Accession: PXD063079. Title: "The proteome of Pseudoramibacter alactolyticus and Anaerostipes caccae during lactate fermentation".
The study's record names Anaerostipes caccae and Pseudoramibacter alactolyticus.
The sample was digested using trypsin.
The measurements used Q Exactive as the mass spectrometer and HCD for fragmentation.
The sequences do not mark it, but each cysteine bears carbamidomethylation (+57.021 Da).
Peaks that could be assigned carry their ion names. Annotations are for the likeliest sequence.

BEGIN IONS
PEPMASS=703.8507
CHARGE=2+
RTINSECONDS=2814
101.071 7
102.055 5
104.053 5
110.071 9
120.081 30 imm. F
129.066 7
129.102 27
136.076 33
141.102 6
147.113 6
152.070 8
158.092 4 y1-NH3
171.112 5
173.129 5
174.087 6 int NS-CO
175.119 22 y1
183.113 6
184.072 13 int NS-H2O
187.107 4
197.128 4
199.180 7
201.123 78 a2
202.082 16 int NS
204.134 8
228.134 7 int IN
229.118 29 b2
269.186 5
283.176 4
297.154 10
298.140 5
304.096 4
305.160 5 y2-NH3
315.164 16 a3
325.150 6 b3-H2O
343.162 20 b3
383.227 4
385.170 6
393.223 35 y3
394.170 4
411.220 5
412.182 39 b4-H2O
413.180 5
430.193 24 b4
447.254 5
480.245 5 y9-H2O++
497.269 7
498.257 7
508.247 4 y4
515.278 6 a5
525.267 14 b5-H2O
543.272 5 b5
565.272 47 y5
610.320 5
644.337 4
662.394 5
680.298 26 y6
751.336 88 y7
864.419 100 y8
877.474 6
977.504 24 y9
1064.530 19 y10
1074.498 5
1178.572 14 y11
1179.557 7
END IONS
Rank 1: DINSLIADGDAFR
Probability correct: 99%
PTMs: none; Chemical formula: C60H95N17O22; Precursor error: +2.2 ppm; Matched intensity: 74%; Bonds covered: 10 of 12; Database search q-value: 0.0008; Protein match: Adenine phosphoribosyltransferase (apt, E6MEH9); Species: Pseudoramibacter alactolyticus; Neutral mass: 1405.687 Da; Stretches of unproven order: D1-I2, A11-F12